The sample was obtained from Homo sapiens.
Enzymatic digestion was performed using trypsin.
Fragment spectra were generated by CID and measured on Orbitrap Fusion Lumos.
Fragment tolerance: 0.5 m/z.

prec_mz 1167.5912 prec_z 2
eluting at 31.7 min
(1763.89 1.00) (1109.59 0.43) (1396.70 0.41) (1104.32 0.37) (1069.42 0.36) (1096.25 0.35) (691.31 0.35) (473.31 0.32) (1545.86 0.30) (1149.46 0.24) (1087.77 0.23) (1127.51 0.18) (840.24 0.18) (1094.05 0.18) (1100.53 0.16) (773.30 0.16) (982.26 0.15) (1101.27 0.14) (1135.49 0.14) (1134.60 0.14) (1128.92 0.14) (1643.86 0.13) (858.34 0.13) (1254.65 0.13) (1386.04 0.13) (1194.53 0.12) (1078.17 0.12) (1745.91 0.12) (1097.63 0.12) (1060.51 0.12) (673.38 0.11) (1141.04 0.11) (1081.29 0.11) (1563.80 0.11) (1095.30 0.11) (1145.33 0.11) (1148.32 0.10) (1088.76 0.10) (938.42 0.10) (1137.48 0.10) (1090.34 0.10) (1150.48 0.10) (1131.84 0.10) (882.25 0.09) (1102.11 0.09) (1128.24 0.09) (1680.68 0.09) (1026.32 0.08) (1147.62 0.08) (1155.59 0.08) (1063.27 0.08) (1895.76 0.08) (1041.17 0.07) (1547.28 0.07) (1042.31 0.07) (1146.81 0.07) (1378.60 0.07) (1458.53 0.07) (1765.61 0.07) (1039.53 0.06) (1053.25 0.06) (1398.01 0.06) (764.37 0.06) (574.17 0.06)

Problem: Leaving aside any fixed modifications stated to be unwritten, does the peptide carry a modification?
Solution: Yes (a TMT 6/10/11-plex tag on the N-terminus, phosphorylation on T14 and a TMT 6/10/11-plex tag on K16).

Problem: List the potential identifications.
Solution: (+229.16)-ASTSDYQVISDRQT(+79.97)PK(+229.16) (prob. 98%)

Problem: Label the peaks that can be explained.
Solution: 473.31 (y2), 673.38 (b5-H2O), 691.31 (b5), 764.37 (y4-H2O), 938.42 (y5), 1155.59 (y8-H3PO4), 1194.53 (b9), 1254.65 (y9-H3PO4), 1378.60 (b11-H2O), 1396.70 (b11), 1545.86 (y11-H3PO4), 1643.86 (y11), 1680.68 (b13), 1763.89 (b14-H3PO4)

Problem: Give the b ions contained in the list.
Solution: b5, b9, b11 and b13.

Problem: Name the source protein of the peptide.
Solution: Nucleoporin NUP35 (NUP35, Q8NFH5), residues 295 to 310.

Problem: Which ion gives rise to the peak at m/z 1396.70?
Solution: The ion observed at m/z 1396.70 is b11. It represents the first 11 residues (ASTSDYQVISD), charge 1+.

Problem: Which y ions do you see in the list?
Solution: y2, y5 and y11.